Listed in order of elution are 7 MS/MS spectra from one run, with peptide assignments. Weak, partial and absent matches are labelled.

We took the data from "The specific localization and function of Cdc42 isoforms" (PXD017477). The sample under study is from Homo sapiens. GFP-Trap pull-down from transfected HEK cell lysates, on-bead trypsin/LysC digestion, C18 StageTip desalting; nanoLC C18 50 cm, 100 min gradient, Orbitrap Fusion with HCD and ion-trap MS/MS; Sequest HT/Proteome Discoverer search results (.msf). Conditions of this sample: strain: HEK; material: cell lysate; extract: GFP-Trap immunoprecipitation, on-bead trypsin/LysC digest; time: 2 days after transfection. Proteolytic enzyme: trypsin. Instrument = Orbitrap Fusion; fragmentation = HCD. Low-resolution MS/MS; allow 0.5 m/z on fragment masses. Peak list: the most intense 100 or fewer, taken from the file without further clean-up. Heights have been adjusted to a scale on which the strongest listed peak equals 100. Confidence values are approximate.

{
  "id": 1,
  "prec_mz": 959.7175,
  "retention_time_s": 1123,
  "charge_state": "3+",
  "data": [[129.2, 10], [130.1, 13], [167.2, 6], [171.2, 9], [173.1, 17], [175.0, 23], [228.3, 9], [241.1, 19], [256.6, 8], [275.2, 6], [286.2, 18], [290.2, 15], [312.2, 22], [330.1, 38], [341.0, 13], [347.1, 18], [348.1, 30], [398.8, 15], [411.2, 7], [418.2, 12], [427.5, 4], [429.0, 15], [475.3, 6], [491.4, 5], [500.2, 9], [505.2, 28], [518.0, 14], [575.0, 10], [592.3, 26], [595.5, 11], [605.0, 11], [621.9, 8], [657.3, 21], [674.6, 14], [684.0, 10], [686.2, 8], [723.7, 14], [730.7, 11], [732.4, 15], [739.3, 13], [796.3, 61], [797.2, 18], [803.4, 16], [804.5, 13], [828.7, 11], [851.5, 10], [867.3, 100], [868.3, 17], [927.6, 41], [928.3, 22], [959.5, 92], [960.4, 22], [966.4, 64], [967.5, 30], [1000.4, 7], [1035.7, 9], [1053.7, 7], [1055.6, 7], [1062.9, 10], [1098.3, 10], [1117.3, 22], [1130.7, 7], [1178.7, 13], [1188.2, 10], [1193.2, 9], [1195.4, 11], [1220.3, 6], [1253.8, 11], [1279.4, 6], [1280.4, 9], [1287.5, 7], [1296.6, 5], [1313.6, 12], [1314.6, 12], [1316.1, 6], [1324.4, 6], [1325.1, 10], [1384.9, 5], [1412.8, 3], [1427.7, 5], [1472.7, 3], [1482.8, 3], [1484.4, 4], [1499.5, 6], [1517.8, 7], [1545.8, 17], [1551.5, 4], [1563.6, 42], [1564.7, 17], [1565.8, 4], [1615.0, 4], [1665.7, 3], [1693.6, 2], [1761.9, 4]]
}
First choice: no confident match
Observed mass: 2876.131 Da

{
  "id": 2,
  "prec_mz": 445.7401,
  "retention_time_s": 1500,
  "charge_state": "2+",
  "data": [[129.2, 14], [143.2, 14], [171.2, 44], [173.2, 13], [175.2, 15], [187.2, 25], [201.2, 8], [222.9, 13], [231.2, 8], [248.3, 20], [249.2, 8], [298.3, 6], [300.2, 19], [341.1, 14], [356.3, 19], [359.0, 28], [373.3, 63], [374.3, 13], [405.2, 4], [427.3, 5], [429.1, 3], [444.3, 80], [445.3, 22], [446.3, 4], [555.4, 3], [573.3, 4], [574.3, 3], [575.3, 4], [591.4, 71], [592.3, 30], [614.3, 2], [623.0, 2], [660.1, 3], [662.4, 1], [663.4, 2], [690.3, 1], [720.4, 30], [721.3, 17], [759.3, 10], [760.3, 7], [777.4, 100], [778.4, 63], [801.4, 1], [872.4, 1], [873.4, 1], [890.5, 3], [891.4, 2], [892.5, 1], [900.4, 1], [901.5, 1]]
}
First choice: none found
Observed mass: 889.466 Da

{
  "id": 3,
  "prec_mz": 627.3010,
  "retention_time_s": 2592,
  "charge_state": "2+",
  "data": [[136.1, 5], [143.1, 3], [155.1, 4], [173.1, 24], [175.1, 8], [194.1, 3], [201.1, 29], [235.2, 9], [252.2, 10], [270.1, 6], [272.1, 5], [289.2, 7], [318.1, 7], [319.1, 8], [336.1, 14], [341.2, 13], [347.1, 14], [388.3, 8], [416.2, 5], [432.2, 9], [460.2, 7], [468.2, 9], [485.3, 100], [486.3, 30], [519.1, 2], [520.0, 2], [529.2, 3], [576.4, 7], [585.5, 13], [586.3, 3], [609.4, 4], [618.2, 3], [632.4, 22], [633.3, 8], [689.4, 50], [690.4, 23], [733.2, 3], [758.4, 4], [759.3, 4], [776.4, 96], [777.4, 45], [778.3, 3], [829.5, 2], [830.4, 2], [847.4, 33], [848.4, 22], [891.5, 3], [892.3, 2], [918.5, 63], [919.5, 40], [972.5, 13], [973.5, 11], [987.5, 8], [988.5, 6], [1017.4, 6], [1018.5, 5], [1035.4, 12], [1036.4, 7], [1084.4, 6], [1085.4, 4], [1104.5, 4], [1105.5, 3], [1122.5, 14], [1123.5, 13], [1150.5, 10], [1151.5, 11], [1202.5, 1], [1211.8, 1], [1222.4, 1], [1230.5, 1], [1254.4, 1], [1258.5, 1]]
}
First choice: not identified
Observed mass: 1252.587 Da

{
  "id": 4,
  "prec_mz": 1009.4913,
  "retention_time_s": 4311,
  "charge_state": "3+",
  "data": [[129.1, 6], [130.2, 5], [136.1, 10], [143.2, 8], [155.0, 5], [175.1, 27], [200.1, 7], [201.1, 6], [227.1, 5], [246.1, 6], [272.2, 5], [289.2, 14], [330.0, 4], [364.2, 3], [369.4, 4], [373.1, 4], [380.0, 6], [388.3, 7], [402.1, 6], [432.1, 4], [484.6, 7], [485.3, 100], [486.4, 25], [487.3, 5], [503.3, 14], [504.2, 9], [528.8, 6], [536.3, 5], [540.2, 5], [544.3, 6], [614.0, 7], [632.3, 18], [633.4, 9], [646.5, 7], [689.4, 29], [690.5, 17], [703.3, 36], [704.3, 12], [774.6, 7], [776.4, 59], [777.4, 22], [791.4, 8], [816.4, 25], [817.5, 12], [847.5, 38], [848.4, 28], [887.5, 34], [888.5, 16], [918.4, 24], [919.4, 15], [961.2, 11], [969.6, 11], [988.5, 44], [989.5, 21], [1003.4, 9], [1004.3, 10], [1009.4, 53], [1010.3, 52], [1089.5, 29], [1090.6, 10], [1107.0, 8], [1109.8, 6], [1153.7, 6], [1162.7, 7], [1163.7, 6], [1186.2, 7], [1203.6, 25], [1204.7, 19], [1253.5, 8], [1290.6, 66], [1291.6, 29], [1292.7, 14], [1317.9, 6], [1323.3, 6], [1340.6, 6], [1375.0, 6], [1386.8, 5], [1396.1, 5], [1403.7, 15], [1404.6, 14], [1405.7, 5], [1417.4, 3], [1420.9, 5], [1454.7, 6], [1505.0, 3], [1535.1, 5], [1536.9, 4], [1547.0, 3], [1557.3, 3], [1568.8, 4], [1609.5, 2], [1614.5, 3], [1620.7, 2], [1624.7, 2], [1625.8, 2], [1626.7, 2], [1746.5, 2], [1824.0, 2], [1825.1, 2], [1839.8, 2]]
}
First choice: no peptide assigned
Observed mass: 3025.452 Da

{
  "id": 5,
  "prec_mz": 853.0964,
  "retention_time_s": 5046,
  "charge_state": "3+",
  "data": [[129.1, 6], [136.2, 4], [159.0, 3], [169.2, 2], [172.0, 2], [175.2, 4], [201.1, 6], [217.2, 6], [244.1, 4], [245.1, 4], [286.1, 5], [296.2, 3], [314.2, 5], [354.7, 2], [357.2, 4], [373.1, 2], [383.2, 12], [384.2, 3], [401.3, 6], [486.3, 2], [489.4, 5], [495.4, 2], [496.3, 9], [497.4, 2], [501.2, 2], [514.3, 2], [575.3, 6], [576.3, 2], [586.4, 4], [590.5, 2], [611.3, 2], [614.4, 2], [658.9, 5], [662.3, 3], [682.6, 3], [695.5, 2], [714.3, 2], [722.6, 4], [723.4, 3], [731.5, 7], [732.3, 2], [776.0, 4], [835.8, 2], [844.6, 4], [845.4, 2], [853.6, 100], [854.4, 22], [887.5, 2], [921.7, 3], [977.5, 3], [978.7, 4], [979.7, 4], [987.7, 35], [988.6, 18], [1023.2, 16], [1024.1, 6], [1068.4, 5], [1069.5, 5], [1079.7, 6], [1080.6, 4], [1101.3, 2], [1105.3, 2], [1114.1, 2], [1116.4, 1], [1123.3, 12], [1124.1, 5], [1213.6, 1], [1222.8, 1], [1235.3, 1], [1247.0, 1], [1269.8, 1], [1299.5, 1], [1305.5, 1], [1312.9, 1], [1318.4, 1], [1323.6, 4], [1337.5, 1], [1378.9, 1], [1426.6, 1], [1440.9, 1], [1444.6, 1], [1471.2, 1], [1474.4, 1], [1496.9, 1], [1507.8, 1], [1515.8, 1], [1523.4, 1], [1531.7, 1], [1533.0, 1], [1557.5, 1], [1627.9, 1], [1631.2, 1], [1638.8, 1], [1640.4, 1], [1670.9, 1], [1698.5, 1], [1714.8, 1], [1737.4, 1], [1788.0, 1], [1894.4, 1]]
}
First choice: no peptide assigned
Observed mass: 2556.267 Da

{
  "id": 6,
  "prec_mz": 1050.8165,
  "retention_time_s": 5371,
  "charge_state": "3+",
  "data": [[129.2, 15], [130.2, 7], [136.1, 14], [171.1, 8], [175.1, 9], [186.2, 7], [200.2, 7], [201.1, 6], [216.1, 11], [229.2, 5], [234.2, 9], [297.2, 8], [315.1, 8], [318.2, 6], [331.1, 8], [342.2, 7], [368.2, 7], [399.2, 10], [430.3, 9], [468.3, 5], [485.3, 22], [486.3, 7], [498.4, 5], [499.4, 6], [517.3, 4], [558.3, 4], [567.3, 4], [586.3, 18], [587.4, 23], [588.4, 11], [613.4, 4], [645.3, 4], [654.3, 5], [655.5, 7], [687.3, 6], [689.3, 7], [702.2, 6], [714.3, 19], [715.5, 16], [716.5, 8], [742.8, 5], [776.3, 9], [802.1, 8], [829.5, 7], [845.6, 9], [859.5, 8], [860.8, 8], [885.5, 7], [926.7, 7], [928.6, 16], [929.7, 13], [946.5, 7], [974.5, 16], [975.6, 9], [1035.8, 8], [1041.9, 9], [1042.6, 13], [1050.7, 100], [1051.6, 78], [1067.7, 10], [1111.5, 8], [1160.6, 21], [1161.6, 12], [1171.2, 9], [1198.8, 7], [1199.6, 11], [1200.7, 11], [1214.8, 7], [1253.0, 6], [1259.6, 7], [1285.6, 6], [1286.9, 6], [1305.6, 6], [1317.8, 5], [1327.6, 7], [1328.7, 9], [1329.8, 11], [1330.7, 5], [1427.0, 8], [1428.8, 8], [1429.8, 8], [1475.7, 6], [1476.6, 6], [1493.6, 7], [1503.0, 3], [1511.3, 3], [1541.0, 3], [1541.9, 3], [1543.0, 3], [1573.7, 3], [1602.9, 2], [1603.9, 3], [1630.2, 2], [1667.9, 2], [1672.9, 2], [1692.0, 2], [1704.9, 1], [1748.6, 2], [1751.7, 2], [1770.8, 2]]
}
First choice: SSGDGTEWDKDDLSPTAEVWDVDQGLISK - 90%
Matched intensity: 17%; Backbone bonds with an ion: 12 of 28; Observed mass: 3149.428 Da; Order not shown by the fragments: G3-D9, K10-S14, P15-T16, A17-E18, V22-D23, G25-I27
Fragment annotation: y10 = 1160.6 | y9 = 974.5 | y1-H2O = 129.2 | y10 M+1 = 1161.6 | y2 = 234.2 | b2 = 175.1 | y9 M+1 = 975.6 | y8 = 859.5 | y15++ = 829.5 | y11 = 1259.6 | b18++ = 946.5 | b14 = 1493.6 | y5-H2O = 499.4 | b14-NH3 = 1476.6 | b9++ = 468.3 | b24++ = 1317.8 | y6 = 645.3 | y5 = 517.3 | b28++ = 1503.0 | b16 = 1692.0

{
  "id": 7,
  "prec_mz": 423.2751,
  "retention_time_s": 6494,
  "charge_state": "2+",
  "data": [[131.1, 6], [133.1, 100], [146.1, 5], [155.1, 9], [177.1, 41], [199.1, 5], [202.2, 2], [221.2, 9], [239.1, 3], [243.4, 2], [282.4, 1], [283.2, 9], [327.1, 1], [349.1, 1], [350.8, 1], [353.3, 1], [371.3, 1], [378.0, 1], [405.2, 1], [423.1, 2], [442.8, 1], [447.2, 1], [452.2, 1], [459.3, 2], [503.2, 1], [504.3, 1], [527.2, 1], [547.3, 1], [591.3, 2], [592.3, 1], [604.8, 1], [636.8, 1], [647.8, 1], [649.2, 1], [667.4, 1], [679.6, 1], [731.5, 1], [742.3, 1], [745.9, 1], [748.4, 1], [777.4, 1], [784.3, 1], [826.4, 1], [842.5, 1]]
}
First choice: unknown
Observed mass: 844.536 Da